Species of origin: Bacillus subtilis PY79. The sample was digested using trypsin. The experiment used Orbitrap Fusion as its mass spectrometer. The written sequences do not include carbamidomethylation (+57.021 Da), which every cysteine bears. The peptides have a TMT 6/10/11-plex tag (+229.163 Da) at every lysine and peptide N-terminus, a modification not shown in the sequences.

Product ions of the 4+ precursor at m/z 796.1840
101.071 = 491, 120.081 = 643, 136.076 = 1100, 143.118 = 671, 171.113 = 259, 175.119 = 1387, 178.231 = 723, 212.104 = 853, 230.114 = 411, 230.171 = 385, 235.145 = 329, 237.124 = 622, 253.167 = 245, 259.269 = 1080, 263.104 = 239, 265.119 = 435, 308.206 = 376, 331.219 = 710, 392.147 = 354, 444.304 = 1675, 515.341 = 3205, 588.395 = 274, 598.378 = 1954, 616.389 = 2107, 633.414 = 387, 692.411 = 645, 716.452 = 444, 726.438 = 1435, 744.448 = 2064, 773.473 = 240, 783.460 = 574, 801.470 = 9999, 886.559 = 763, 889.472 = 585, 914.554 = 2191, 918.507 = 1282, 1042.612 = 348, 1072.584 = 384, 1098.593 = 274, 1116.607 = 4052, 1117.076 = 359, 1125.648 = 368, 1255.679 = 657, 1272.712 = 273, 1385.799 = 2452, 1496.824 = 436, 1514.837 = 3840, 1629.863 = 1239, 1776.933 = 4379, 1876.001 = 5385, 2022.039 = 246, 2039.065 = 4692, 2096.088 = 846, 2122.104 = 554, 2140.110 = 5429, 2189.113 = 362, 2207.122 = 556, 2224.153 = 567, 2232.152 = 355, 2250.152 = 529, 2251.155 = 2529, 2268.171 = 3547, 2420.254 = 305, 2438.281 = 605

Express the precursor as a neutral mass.
Neutral mass = 4 × (m/z − 1.00728) = 3180.707 Da.

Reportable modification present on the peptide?
None.

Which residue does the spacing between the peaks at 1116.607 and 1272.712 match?
Difference 156.105, in line with arginine (R) (residue mass 156.101).

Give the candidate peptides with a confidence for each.
1. TLATQGIQTYVFDELRPTPELSFAVR | confident, 99%

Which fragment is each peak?
b6 at 801.470 | y18 at 2140.110 | y16 at 1876.001 | y17 at 2039.065 | y15 at 1776.933 | y10 at 1116.607 | y13 at 1514.837 | y19 at 2268.171 | b3 at 515.341 | y19-NH3 at 2251.155 | y12 at 1385.799 | b7 at 914.554 | b4 at 616.389 | b5 at 744.448 | b4-H2O at 598.378 | b2 at 444.304 | b5-H2O at 726.438 | y1 at 175.119 | y8 at 918.507 | y14 at 1629.863 | imm(Y) at 136.076 | internal TQ-H2O at 212.104 | a7 at 886.559 | b1 at 331.219 | internal GI-CO at 143.118 | y11-NH3 at 1255.679 | y6 at 692.411 | imm(F) at 120.081 | internal TY-CO at 237.124 | y21 at 2438.281 | b6-H2O at 783.460 | y18-H2O at 2122.104 | y19-H2O at 2250.152 | imm(Q) at 101.071 | a5 at 716.452 | y13-H2O at 1496.824 | internal TY at 265.119 | internal TQ at 230.114 | cleaved tag at 230.171 | b9-H2O at 1125.648 | internal FDE at 392.147 | b8 at 1042.612 | y21-H2O at 2420.254 | a4 at 588.395 | y10-H2O at 1098.593 | y11 at 1272.712 | internal GI at 171.113 | y17-NH3 at 2022.039 | a6 at 773.473 | internal FD at 263.104

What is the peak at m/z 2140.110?
For m/z 2140.110, the assignment is y18: the last 18 residues (TYVFDELRPTPELSFAVR), charge 1+.

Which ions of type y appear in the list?
y1, y6, y8, y10, y11, y12, y13, y14, y15, y16, y17, y18, y19 and y21.

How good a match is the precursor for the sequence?
Calculation gives m/z 796.1828, hence an error of +1.5 ppm.